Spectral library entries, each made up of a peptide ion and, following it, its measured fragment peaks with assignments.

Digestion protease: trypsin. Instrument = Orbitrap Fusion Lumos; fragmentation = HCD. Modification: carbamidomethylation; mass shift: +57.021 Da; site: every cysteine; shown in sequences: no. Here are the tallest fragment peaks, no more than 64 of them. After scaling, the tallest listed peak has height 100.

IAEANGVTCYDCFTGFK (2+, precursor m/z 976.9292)
120.081 5 imm F
129.103 9 y1-H2O
130.087 6 y1-NH3
147.113 12 y1
155.082 5
157.134 36 a2
172.072 5 int NG
173.093 7 int AE-CO
183.077 7 int AE-H2O
183.113 4
185.129 56 b2
186.088 5 int AN
201.088 24 int AE
237.124 8
243.110 9 int ANG
262.087 5 int TC
271.141 11 int NGV
272.125 19 int AEA
286.177 4 a3
294.182 8 y2
297.121 10 int EAN-H2O
297.157 10
311.173 5
314.172 40 b3
315.131 7 int EAN
325.152 8
342.179 5 int ANGV
351.204 24 y3
354.142 9
372.153 6 int EANG
385.210 14 b4
386.169 6 int AEAN
408.190 9
425.217 4
426.200 8
439.130 5 int CYD
443.190 5
443.227 5
452.252 31 y4
453.212 5 int FTGF
454.195 4
454.231 6
482.227 11 b5-NH3
497.238 6
499.253 6 b5
511.253 11
525.233 7
539.248 22 b6-NH3
542.259 5
556.274 8 b6
599.321 15 y5
610.323 9
627.349 4
638.318 7 b7-NH3
759.352 32 y6
874.379 25 y7
1037.443 29 y8
1197.473 36 y9
1280.511 5 y10-H2O
1298.521 100 y10
1397.590 12 y11
1454.610 24 y12
1568.653 13 y13
1639.690 5 y14
Estimated probability: 0.99